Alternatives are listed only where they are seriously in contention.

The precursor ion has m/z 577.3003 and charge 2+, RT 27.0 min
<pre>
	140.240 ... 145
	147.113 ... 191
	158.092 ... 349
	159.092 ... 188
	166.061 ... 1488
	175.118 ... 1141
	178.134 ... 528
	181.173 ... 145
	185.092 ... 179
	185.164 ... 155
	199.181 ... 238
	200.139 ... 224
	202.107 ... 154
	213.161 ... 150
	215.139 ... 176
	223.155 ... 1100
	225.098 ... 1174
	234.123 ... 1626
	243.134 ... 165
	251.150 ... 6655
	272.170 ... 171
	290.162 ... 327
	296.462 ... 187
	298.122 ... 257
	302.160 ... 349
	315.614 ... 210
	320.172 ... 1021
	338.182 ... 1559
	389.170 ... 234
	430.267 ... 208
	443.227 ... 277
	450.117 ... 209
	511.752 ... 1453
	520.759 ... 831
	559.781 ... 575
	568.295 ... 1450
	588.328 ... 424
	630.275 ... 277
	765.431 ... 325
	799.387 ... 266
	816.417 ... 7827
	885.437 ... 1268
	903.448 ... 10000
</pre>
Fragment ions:
y1-NH3	158.092
imm W	159.092
y1	175.118
internal SP	185.092
a2	223.155
internal HS	225.098
b2	251.150
b3-H2O	320.172
b3	338.182
y7-H2O^2	443.227
y8-H2O^2	511.752
y8^2	520.759
parent-H2O^2	568.295
y4	588.328
y6-NH3	799.387
y6	816.417
y7-H2O	885.437
y7	903.448
Best candidate: LHSPMWQVR - 0.99
Calculated mass: 1152.5862 Da
Mass error: -0.2 ppm
Matched intensity: 81%
Cleavages seen: 5 of 8
Order not shown by the fragments: P4-M5, W6-V8

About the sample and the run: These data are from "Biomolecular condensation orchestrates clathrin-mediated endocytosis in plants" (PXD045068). Biological source: Arabidopsis thaliana. Sample details: strain: PSB-D; material: cell suspension culture. Enzymatic digestion was performed using trypsin. Which instrument? Q Exactive.